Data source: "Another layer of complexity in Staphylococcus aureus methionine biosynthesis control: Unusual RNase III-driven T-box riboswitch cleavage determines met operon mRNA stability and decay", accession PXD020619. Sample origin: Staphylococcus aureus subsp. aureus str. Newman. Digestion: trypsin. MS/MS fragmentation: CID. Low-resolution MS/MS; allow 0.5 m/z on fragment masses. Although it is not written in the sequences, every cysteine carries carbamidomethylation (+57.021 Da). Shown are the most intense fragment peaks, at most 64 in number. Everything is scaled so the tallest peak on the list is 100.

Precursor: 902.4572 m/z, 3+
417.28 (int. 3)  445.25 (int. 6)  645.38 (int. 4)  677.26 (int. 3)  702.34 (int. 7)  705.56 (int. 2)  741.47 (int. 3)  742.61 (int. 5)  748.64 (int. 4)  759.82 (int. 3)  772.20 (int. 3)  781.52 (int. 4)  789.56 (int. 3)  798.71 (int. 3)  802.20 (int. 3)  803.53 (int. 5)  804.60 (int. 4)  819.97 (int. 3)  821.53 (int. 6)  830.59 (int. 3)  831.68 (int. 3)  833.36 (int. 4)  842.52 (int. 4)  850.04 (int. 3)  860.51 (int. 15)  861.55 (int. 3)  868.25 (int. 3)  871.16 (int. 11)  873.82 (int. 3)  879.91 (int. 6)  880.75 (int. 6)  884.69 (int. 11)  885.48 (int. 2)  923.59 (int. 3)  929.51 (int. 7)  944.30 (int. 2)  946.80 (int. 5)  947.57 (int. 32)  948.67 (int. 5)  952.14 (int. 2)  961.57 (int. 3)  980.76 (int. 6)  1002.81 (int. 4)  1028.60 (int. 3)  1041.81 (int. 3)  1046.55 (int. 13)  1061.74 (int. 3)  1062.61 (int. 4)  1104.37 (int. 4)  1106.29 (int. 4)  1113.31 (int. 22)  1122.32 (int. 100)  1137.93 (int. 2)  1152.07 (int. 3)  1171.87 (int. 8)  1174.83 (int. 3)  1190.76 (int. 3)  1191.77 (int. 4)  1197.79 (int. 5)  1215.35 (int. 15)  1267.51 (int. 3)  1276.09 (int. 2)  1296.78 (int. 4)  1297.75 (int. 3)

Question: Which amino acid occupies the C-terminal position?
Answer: K (lysine).

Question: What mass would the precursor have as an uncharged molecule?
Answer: The calculation (m/z − 1.00728) × 3 returns 2704.350 Da.

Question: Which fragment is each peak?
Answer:
y5+: 645.38
y8+ +GTG: 860.51
y9+ +S: 947.57
y10+ +V: 1046.55
y16++: 819.97
y19++ +GTY: 980.76
y21++ +PW: 1122.32
y23++ +SV: 1215.35
y24++ +Y: 1296.78
b15++: 830.59
b17++ +VS: 923.59
y8-H2O+: 842.52
y9-H2O+: 929.51
y10-H2O+: 1028.60
y21-H2O++: 1113.31
b16-H2O++: 871.16
y8+ isotope: 861.55
y9+ isotope: 948.67

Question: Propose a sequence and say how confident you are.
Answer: LYSVPWGTYK[+8.0142]QEAGAVSGTGNQTFK[+8.0142]
Match confidence: firm, 99%
Alternatives: nothing close

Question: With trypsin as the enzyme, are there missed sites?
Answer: Missed cleavages: none.

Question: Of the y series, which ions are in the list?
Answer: y5, y8, y9, y10, y16, y19, y21, y23 and y24.

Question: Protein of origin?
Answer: Bifunctional autolysin (atl, P0C5Z8), residues 703 to 727 (other genes whose proteins hold it: 17).

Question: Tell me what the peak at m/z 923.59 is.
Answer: m/z 923.59 is labelled b17++, which refers to the first 17 residues (LYSVPWGTYKQEAGAVS), charge 2+.